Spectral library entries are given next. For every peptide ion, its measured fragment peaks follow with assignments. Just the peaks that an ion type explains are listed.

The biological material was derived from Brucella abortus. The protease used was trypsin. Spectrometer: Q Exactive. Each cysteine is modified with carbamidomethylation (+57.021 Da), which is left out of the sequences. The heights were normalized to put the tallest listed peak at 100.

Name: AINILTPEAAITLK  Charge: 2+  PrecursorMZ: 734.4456
147.114;2 y1
157.134;34 a2
185.129;29 b2
197.127;2 internal LT-H2O
200.140;37 internal IN-CO
215.139;3 internal LT
227.102;3 internal PE
228.135;25 internal IN
298.140;9 internal PEA
299.172;100 b3
341.219;12 internal INI
361.244;13 y3
384.261;18 a4
399.260;2 internal AITL
412.257;32 b4
421.751;2 y8²⁺
442.263;2 internal NILT
474.329;9 y4
482.260;9 internal PEAAI
497.345;2 a5
519.817;3 y10-H2O²⁺
525.339;3 b5
545.366;6 y5
583.312;20 internal PEAAIT
616.408;10 y6
626.385;3 b6
745.444;2 y7
842.501;83 y8
925.526;2 y9-H2O
943.548;68 y9
1038.616;8 y10-H2O
1056.633;62 y10
1169.727;9 y11
1283.753;6 y12
Reliability: very high, 99%